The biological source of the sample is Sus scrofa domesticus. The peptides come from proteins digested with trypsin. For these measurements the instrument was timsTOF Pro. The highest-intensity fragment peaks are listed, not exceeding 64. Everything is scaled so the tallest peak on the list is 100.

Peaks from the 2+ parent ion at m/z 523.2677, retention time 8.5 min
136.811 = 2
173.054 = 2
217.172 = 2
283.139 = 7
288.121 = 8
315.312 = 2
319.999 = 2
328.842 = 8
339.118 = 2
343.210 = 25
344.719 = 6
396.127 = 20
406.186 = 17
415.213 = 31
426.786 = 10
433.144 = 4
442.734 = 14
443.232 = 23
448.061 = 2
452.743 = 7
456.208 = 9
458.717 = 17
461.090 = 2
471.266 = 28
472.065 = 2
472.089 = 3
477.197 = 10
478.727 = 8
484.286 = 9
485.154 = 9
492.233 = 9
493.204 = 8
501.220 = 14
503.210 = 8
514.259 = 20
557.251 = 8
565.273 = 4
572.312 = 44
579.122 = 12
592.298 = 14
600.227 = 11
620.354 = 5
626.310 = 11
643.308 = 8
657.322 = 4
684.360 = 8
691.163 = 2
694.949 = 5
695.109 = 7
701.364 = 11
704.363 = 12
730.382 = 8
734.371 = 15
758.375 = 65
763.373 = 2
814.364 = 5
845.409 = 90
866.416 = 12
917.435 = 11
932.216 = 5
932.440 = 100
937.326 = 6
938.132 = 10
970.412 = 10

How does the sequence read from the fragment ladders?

Precursor (2+) at m/z 523.2677: neutral mass 1044.521 Da.

y ladder as read from the C-terminus, with water plus a proton (19.018) as the base:
y? 343.210: +324.192 = residues left unassigned
y? 471.266: +128.056 = Q
y? 572.312: +101.046 = T
y? 701.364: +129.052 = E
y? 758.375: +57.011 = G
y? 845.409: +87.034 = S
y? 932.440: +87.031 = S
From the end of the y ladder to the whole peptide (MH+): 113.09 = L/I

These steps get as far as LSSGETQ<324.192>, leaving the gaps open. L = Leu or Ile.

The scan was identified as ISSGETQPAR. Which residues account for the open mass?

Gap 324.192 -> PAR (324.191)
Calculated mass 1044.520 Da; observed 1044.521 Da.

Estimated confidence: high, 99%
Peaks accounted for: 343.21 y3 +PAR, 471.27 y4 +Q, 572.31 y5 +T, 701.36 y6 +E, 758.38 y7 +G, 845.41 y8 +S, 932.44 y9 +S, 456.21 b5-H2O, 557.25 b6-H2O, 514.26 prec-H2O^2